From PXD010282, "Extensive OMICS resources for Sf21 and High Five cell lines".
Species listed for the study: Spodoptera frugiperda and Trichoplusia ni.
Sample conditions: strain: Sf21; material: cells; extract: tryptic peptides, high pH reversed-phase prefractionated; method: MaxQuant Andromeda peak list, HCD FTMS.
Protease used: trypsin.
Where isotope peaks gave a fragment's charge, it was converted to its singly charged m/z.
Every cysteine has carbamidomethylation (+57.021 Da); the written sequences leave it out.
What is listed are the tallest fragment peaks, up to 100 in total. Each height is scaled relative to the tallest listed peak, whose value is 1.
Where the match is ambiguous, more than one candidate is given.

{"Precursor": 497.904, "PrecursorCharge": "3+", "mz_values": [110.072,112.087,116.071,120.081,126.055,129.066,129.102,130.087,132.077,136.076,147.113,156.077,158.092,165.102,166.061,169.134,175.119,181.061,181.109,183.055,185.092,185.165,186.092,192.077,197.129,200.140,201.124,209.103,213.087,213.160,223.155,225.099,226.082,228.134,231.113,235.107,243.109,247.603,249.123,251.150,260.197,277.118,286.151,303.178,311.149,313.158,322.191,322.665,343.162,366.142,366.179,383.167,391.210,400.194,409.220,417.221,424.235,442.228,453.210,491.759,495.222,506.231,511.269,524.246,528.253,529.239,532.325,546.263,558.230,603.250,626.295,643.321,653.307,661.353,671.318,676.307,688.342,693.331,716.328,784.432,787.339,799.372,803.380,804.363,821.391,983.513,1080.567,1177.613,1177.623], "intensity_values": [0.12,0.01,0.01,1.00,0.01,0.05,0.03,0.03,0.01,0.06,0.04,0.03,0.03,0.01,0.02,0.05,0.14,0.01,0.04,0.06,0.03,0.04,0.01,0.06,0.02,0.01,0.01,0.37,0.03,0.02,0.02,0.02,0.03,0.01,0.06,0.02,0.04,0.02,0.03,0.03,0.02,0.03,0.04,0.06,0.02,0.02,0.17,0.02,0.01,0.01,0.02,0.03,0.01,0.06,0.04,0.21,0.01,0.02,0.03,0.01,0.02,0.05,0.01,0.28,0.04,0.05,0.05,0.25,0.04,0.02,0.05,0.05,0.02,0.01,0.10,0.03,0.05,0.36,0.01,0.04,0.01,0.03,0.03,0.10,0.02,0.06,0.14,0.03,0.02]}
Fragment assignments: y1 +R = 175.12; y2 +Q = 303.18; y3 +N = 417.22; y4 +E = 546.26; y5 +F = 693.33; y6 +Q = 821.39; b2 +AH = 209.10; b3 +I = 322.19; b4 +S = 409.22; b5 +D = 524.25; b6 +F = 671.32; b7 +Q = 799.37; b7(2+) = 400.19; y1-17 = 158.09; y2-17 = 286.15; y4-18 = 528.25; y4-17 = 529.24; y5-17 = 676.31; y6-18 = 803.38; y6-17 = 804.36; b4-18 = 391.21; b5-18 = 506.23; b6-18 = 653.31; a2 = 181.11; a6 = 643.32; int IS = 201.12; int HI-28 = 223.16; int NQ = 243.11; int FE-28 = 249.12; int HI = 251.15; int FE = 277.12; int HISD = 453.21; imm H = 110.07; imm R-17 = 112.09; imm F = 120.08
Top hit: AHISDFQFENQR (prob. 99%)
Modified residues: none
Formula: C65H94N20O21
Monoisotopic mass: 1490.6902 Da
Order not fixed by the main ion series: A1-H2